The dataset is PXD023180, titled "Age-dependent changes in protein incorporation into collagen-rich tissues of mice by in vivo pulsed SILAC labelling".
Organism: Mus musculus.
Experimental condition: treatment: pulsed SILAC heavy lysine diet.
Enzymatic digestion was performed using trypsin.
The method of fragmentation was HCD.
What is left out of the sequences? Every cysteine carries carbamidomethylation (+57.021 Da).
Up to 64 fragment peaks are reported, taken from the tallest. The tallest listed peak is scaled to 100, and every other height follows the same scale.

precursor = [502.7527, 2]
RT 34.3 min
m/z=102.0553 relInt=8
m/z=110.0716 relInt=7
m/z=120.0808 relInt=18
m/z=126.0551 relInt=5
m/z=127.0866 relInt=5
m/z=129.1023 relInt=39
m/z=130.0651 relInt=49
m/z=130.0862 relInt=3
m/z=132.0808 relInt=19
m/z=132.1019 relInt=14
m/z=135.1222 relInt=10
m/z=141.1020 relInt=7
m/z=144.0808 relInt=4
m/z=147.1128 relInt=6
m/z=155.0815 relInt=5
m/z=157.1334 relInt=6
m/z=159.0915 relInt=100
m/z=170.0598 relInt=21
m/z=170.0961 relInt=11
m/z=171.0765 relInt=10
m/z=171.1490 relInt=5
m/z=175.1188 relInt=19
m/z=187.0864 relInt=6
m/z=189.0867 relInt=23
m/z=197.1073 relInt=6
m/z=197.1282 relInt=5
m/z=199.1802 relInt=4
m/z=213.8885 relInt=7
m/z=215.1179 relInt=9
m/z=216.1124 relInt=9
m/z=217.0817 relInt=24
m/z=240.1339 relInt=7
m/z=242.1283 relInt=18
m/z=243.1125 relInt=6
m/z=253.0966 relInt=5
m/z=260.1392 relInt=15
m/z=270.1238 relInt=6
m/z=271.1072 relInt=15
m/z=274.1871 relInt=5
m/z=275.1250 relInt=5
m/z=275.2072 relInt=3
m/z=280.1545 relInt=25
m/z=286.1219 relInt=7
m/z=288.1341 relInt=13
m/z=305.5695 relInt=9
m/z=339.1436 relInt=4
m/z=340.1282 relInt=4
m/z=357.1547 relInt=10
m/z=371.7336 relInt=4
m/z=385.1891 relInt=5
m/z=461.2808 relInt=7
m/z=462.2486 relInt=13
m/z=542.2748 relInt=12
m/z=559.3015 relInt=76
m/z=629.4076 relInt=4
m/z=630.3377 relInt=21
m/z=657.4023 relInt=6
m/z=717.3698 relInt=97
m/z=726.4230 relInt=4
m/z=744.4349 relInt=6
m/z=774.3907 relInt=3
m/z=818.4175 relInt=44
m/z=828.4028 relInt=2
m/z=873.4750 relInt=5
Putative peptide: WTSAPGMVR (confidence 99%)
Mods: none | Molecular formula: C44H69N13O12S | Calculated monoisotopic mass: 1003.4909 Da | Matched intensity: 55% | Bonds covered: 7 of 8 | From protein: Collagen alpha-1(XII) chain (Col12a1, Q60847) | Residues: 925-933 | Taxon: Mus musculus | Neutral mass: 1003.491 Da | Cleavage: one end was not made by the enzyme | Residues whose order the peaks leave open: G6-M7
Fragment assignments: y(1) 175.1188 | y(2) 274.1871 | y(4) 462.2486 | y(5) 559.3015 | y(5)²⁺ 280.1545 | y(6) 630.3377 | y(7) 717.3698 | y(8) 818.4175 | b(2) 288.1341 | y(5)-NH3 542.2748 | b(2)-H2O 270.1238 | b(3)-H2O 357.1547 | a(2) 260.1392 | int PG-CO 127.0866 | int PG 155.0815 | int TS-H2O 171.0765 | int TS 189.0867 | int PGM 286.1219 | int PGMV 385.1891 | immonium W 159.0915